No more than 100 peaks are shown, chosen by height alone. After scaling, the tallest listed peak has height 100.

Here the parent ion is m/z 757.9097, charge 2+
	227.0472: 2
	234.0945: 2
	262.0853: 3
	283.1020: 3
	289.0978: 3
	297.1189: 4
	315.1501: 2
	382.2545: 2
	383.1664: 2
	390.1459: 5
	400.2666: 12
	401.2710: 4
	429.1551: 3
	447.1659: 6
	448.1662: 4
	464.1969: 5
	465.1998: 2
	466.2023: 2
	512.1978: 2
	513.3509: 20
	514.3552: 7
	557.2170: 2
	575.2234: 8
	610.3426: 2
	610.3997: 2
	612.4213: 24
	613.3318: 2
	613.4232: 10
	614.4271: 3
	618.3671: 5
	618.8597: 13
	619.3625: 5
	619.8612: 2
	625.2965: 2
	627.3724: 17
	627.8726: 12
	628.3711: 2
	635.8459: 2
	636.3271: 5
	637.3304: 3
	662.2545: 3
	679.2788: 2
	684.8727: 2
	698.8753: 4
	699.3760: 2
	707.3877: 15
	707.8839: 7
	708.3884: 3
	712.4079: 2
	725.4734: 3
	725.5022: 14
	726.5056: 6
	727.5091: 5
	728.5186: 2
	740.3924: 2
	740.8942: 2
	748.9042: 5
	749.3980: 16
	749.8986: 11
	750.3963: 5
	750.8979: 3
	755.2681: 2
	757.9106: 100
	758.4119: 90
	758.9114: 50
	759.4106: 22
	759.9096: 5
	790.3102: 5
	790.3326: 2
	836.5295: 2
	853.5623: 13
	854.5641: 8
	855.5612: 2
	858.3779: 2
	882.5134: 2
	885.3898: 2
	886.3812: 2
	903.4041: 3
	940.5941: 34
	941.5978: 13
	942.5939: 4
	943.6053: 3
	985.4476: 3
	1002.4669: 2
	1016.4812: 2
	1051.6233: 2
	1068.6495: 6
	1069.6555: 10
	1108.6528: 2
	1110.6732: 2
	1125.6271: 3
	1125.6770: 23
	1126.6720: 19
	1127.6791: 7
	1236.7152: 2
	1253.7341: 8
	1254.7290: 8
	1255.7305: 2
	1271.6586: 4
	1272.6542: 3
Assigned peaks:
y3: 400.2666
y4: 513.3509
y5: 612.4213
y6: 725.5022
y7: 853.5623
y8: 940.5941
y9: 1068.6495
y10: 1125.6770
y11: 1253.7341
y11 2+: 627.3724
y12 2+: 707.3877
b2: 262.0853
b3: 390.1459
b4: 447.1659
b5: 575.2234
b6: 662.2545
b7: 790.3102
b8: 903.4041
b9: 1002.4669
b11: 1271.6586
b11 2+: 636.3271
y3-H2O: 382.2545
y7-NH3: 836.5295
y9-NH3: 1051.6233
y10-NH3: 1108.6528
y11-NH3: 1236.7152
y11-H2O 2+: 618.3671
y11-NH3 2+: 618.8597
y12-NH3 2+: 698.8753
b4-H2O: 429.1551
b5-H2O: 557.2170
b8-H2O: 885.3898
b8-NH3: 886.3812
b9-NH3: 985.4476
a2: 234.0945
p-H2O 2+: 748.9042
p-NH3 2+: 749.3980
p 2+: 757.9106
int. C(cam)Q: 289.0978
y3 isotope: 401.2710
b4 isotope: 448.1662
y4 isotope: 514.3552
y5 isotope: 613.4232
y5 2nd isotope: 614.4271
y11-NH3 2+ isotope: 619.3625
y11-NH3 2+ 2nd isotope: 619.8612
y11 2+ isotope: 627.8726
y11 2+ 2nd isotope: 628.3711
y12-NH3 2+ isotope: 699.3760
y12 2+ isotope: 707.8839
y12 2+ 2nd isotope: 708.3884
y6 isotope: 726.5056
y6 2nd isotope: 727.5091
y6 3rd isotope: 728.5186
p-NH3 2+ isotope: 749.8986
p-NH3 2+ 2nd isotope: 750.3963
p-NH3 2+ 3rd isotope: 750.8979
p 2+ isotope: 758.4119
p 2+ 2nd isotope: 758.9114
p 2+ 3rd isotope: 759.4106
y7 isotope: 854.5641
y7 2nd isotope: 855.5612
y8 isotope: 941.5978
y8 2nd isotope: 942.5939
y8 3rd isotope: 943.6053
y10 isotope: 1126.6720
y10 2nd isotope: 1127.6791
y11 isotope: 1254.7290
y11 2nd isotope: 1255.7305
b11 isotope: 1272.6542
Sequence: TC(cam)QGQSQLVLRPK, probability 99%
Mods: carbamidomethylation on C2
Monoisotopic mass: 1513.8035 Da
Error: +0.9 ppm
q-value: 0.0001
Precursor neutral mass: 1513.805 Da
Residues the ladder does not order: P12-K13

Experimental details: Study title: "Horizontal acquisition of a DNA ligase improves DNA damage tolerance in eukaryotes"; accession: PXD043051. This sample is of Adineta vaga origin. Sample conditions: material: whole animal soluble protein extract. Digestion enzyme: trypsin. Instrument of acquisition: timsTOF Pro.